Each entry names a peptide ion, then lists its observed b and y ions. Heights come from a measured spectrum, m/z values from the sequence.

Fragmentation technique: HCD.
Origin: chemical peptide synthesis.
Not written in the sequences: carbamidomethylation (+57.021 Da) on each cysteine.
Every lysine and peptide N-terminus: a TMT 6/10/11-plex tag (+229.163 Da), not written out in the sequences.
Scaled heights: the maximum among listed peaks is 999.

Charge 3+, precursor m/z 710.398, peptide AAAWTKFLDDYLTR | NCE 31
175.12 545 y1
301.21 136 b1
372.24 91 b2
443.28 91 b3
544.34 182 b6++
552.31 590 y4
617.87 91 b7++
667.34 318 y5
674.41 136 b8++
700.39 91 y9++
731.93 590 b9++
750.92 45 y10++
782.37 45 y6
789.44 999 b10++
870.97 136 b11++
879.47 91 y12++
914.99 91 y13++
927.51 91 b12++
978.04 227 b13++

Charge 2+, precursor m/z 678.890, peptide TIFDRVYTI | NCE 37
132.10 122 y1
233.15 540 y2
331.22 612 b1
396.21 41 y3
431.75 907 b5++
444.30 642 b2
481.29 184 b6++
562.82 347 b7++
591.37 612 b3
613.34 408 b8++
651.38 999 y5
706.40 887 b4
766.41 133 y6
913.48 398 y7
1026.56 438 y8
1124.63 41 b7

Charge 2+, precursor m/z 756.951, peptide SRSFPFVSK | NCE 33
317.20 110 b1
376.28 999 y1
463.31 909 y2
473.30 470 b2
560.34 160 b3
562.38 220 y3
598.85 160 y8++
707.40 450 b4
709.44 150 y4
806.50 809 y5
951.52 190 b6
953.57 300 y6
1040.60 480 y7
1050.59 210 b7
1137.63 120 b8

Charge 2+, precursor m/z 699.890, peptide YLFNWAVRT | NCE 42
120.07 10 y1
276.17 70 y2
393.23 440 b1
446.27 70 y4
506.32 420 b2
632.35 90 y5
640.36 30 b8++
653.39 410 b3
746.39 70 y6
767.43 999 b4
893.46 140 y7
953.51 210 b5
1006.55 180 y8
1024.55 170 b6
1123.61 70 b7

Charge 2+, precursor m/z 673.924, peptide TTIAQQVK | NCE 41
331.22 470 b1
376.28 999 y1
432.27 629 b2
475.34 440 y2
545.35 619 b3
603.40 180 y3
616.39 569 b4
731.46 140 y4
744.45 539 b5
802.50 509 y5
872.50 430 b6
915.58 110 y6
1016.63 380 y7